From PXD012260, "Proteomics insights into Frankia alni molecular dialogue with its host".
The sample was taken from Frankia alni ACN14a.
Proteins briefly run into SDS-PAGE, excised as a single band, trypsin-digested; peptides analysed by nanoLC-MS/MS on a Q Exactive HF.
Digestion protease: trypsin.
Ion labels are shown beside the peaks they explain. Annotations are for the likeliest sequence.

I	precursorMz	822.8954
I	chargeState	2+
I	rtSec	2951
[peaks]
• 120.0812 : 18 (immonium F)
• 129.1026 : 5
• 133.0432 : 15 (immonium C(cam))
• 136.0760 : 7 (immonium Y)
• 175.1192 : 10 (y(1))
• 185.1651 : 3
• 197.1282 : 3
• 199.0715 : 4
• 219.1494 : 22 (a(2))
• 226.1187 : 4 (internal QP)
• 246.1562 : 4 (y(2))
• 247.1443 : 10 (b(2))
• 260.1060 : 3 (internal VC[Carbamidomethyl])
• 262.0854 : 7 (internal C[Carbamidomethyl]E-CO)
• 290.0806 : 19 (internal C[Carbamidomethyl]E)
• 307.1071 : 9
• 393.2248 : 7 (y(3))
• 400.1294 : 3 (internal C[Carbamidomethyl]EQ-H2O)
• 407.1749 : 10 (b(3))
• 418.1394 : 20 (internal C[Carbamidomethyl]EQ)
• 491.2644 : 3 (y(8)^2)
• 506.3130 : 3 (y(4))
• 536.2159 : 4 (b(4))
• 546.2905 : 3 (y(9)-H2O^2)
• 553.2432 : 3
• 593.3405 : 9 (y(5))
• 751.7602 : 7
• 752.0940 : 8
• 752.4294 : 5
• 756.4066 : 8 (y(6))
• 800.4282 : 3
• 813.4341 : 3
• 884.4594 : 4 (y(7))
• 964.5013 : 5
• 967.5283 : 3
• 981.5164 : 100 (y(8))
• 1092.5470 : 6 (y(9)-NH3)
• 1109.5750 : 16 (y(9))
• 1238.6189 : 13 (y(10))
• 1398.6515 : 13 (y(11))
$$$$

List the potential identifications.
1) FVC[Carbamidomethyl]EQPQYSIFAR - 99%

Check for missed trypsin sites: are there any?
Zero missed sites.

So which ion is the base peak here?
m/z 981.5164 = y(8); the last 8 residues (PQYSIFAR), charge 1+.